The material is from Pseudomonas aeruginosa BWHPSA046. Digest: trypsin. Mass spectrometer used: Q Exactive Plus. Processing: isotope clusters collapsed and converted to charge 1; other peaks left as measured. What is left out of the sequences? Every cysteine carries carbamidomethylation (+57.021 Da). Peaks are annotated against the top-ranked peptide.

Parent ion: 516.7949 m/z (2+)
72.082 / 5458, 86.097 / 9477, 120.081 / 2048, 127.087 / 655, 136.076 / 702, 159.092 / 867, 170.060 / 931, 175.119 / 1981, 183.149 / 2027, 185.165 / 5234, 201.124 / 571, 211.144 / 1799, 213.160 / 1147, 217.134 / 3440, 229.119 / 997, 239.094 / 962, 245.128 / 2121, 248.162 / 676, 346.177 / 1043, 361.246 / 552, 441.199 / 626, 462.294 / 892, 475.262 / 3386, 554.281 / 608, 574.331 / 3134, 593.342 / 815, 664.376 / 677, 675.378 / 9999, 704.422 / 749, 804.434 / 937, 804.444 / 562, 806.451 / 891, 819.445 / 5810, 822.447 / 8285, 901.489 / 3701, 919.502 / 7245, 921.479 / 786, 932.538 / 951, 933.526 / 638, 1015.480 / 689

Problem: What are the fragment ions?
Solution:
mz,ion
72.082,imm. V
86.097,imm. L/I
120.081,imm. F
175.119,y1
183.149,a2
201.124,internal TV
211.144,b2
217.134,internal PF-CO
245.128,internal PF
346.177,internal PFT
475.262,y4
574.331,y5
675.378,y6
804.434,y7-H2O
822.447,y7
901.489,y8-H2O
919.502,y8

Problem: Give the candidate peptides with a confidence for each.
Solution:
1) LPFTVSVNR [near certain, 99%]

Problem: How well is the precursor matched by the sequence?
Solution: The calculated m/z equals 516.7955; accordingly, the error equals -1.1 ppm.

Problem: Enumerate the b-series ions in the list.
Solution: b2.

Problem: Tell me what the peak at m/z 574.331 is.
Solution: m/z 574.331: y5, the last 5 residues (VSVNR), charge 1+.